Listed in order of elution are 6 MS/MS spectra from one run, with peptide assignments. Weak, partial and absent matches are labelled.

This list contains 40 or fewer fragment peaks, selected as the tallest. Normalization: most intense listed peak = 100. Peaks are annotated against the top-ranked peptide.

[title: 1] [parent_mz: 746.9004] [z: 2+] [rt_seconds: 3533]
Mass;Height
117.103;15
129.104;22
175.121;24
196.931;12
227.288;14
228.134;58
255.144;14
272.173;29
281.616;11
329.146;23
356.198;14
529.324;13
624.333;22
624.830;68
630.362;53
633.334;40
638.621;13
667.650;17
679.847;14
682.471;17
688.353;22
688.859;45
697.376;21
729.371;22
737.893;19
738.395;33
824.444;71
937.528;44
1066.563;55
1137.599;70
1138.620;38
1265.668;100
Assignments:
175.121	y1
228.134	b2
255.144	y2-NH3
272.173	y2
329.146	int. QAE
356.198	b3
624.333	y11-H2O^2
624.830	y11-NH3^2
630.362	y6
633.334	y11^2
688.353	y12-H2O^2
688.859	y12-NH3^2
697.376	y12^2
737.893	precursor-H2O^2
738.395	precursor-NH3^2
824.444	y7
937.528	y8
1066.563	y9
1137.599	y10
1265.668	y11
Peptide candidates:
1) VQQAELH[+57.0215]TGSLPR: 0.90
Formula: C63H105N21O21

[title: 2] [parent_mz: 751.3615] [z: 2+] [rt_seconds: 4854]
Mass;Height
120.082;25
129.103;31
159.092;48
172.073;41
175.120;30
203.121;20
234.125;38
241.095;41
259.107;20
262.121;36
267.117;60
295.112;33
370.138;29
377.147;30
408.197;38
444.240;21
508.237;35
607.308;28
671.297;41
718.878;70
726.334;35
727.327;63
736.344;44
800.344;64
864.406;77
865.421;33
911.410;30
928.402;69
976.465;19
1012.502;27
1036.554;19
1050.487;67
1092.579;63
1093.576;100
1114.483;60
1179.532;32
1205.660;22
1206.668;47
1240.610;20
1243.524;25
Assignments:
120.082	imm(F)
129.103	y1-H2O
234.125	a2
262.121	b2
377.147	b3
727.327	y6
1012.502	y9
1240.610	y11
Peptide candidates:
1) NFDLTAIPC[+57.0215]AN[+0.9840]HK: 0.30
2) something else: 0.70

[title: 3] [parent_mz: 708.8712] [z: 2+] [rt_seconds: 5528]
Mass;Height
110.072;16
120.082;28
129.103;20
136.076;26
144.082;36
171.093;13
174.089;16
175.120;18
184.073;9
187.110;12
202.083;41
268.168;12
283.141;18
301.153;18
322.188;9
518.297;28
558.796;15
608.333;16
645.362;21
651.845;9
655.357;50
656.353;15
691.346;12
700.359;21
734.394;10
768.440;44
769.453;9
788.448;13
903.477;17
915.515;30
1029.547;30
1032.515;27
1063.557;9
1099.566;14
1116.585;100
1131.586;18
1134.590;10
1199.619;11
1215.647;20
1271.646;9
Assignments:
110.072	imm(H)
120.082	imm(F)
174.089	a2
175.120	y1
184.073	b2-H2O
187.110	int. SV
202.083	b2
283.141	b3-H2O
301.153	b3
518.297	y4
558.796	y9^2
608.333	y10^2
651.845	y11^2
655.357	y5
700.359	precursor-NH3^2
768.440	y6
915.515	y7
1029.547	y8
1099.566	b10
1116.585	y9
1215.647	y10
Peptide candidates:
1) NSVSNFLHSLE[+14.0157]R: 0.75
2) something else: 0.25

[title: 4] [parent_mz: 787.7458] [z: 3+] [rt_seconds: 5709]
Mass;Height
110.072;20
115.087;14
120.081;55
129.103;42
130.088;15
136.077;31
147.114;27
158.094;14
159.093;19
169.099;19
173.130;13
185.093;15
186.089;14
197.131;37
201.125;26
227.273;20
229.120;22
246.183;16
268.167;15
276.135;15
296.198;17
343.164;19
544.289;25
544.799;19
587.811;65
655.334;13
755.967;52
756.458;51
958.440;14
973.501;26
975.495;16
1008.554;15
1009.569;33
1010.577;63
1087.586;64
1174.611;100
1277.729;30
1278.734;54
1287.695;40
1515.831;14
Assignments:
110.072	imm(H)
120.081	imm(F)
129.103	y1-H2O
130.088	y1-NH3
136.077	imm(Y)
147.114	y1
158.094	int. NA-CO
185.093	int. SP
186.089	int. NA
201.125	a2
229.120	b2
246.183	y2
276.135	int. FQ
343.164	b3
544.289	y9^2
587.811	y10^2
958.440	b10-NH3
973.501	y8-NH3
1087.586	y9
1174.611	y10
1287.695	y11
Peptide candidates:
1) LDNASAFQGAVISPH[+15.9949]YDSLLVK: 0.25
2) LDNASAFQGAVISP[+15.9949]HYDSLLVK: 0.15
3) something else: 0.60
Localization is not certain.

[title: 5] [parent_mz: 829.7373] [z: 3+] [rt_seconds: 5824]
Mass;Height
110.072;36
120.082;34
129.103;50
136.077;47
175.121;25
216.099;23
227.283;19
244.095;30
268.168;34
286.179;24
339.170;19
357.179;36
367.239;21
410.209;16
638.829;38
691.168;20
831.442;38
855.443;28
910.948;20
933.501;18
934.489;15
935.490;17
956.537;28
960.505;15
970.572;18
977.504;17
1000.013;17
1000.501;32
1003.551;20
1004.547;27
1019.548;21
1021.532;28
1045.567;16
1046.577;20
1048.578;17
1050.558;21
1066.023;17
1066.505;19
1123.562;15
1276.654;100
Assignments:
110.072	imm(H)
136.077	imm(Y)
175.121	y1
216.099	a2
244.095	b2
339.170	b3-H2O
357.179	b3
970.572	y8
1000.501	y16^2
1066.023	y17^2
Peptide candidates:
1) NELMYQ[+0.9840]LEQDHDLQAILQER: 0.30
2) NELMYQLEQ[+0.9840]DHDLQAILQER: 0.30
3) something else: 0.40
Localization is not certain.

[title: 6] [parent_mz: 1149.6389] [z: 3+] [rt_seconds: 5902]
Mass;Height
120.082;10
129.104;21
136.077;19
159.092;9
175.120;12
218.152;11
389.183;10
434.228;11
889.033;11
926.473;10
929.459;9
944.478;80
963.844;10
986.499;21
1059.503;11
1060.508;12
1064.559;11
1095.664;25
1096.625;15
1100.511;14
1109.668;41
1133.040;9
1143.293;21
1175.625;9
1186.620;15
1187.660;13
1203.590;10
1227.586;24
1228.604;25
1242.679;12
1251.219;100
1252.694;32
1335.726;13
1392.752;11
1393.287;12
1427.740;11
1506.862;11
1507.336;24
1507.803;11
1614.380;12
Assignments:
129.104	y1-H2O
218.152	y2
434.228	y4
926.473	y9-H2O
944.478	y9
1059.503	y10
1060.508	y10+i
1109.668	b22^2
1143.293	precursor-NH3^3
1227.586	y12
1251.219	b25^2
1614.380	b32^2
Peptide candidates:
1) ARLGGIPVGVVAVETRTVELSIPADPANLDSEAK isolated at M+2: 0.60
2) something else: 0.40

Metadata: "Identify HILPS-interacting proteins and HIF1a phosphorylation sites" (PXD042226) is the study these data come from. The sample under study is from Homo sapiens. The peptides result from digestion with trypsin. The spectra come from Q Exactive, and fragmentation was by HCD.